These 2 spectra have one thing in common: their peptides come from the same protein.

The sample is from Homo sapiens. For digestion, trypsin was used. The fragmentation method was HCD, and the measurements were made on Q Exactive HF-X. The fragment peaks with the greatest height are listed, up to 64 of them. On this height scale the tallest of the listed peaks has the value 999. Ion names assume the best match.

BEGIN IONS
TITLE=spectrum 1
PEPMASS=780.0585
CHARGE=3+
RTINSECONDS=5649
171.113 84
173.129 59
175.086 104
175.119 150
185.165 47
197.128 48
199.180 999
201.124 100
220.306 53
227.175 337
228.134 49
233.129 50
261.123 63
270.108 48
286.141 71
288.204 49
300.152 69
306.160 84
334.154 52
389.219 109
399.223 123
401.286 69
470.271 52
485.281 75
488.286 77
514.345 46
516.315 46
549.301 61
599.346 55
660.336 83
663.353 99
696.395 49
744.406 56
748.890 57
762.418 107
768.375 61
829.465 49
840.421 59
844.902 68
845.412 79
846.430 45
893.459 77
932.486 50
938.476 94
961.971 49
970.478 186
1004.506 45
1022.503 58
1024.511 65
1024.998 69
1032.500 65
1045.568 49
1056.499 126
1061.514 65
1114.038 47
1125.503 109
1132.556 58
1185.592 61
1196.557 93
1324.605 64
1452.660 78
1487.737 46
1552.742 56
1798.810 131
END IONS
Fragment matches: 175.119 y1; 288.204 y2; 401.286 y3; 516.315 y4; 663.353 y5; 762.418 y6; 893.459 y7; 1022.503 y8; 1125.503 y9; 1196.557 y10; 1324.605 y11; 1452.660 y12; 840.421 y14++; 970.478 y16++; 1056.499 y18++; 227.175 b2; 399.223 b4; 744.406 y6-H2O; 829.465 y7-CH4SO; 1061.514 y9-CH4SO; 1132.556 y10-CH4SO; 1487.737 y13-CH4SO; 938.476 y16-CH4SO++; 961.971 y16-NH3++; 199.180 a2; 171.113 int. IG; 228.134 int. VQ; 233.129 int. PY-CO; 261.123 int. PY; 270.108 int. GDP; 286.141 int. IGD; 389.219 int. PYK; 488.286 int. PYKV
Top candidate: IIGDPYKVQQACEMVM(+15.99)DILR
Estimated confidence: 99%

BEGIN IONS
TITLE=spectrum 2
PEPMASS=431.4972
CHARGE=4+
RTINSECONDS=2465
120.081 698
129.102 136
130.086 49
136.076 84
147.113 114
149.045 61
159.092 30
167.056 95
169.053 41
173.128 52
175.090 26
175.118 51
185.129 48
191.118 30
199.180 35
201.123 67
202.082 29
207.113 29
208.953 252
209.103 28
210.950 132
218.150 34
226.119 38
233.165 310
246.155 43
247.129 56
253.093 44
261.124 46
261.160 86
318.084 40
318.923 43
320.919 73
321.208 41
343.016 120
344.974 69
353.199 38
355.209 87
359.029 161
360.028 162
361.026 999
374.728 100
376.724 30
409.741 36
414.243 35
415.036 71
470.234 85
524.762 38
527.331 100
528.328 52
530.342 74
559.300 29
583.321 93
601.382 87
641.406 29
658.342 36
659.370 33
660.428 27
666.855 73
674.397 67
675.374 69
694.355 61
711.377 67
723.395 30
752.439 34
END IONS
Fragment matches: 147.113 y1; 218.150 y2; 355.209 y3; 470.234 y4; 583.321 y5; 711.377 y6; 675.374 y12++; 261.160 b2; 129.102 y1-H2O; 130.086 y1-NH3; 201.123 y2-NH3; 694.355 y6-NH3; 666.855 y12-NH3++; 723.395 y13-NH3++; 233.165 a2; 414.243 int. IRGS; 530.342 int. FIIR; 120.081 imm(F)
Top candidate: LFIIRGSPQQIDHAK
Estimated confidence: 99%

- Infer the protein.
  Far upstream element-binding protein 2 (KHSRP, Q92945).

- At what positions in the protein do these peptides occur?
  IIGDPYKVQQACEMVMDILR (285-304), LFIIRGSPQQIDHAK (474-488).

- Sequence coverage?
  Residues covered: 35; residues in the protein: 711; coverage: 5%.